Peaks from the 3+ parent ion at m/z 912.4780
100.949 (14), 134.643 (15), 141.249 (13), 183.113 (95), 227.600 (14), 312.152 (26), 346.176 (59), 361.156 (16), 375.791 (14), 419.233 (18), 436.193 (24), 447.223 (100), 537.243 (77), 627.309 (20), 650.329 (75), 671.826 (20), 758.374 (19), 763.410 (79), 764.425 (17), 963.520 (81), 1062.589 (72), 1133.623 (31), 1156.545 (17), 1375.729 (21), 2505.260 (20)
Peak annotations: b2 at 183.113; int(PDV) at 312.152; b3 at 346.176; y3 at 436.193; b4 at 447.223; y4 at 537.243; y5 at 650.329; b7 at 758.374; y6 at 763.410; y8 at 963.520; y9 at 1062.589; y10 at 1133.623
Best candidate: [Delta:H(2)C(2)]-VGYTPDVLTDTTAELAVSLLLTTC[Carbamidomethyl]R
P(correct): 0.40
Measured neutral mass: 2734.412 Da

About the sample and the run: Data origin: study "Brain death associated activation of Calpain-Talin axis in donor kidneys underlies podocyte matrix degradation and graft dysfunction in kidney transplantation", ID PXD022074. The sample was taken from Homo sapiens. Sample conditions: run type: fraction series; material: kidney cortex biopsy, pooled; fraction: gel slice 16. Protein cleavage by trypsin. Acquisition was done on Q Exactive HF.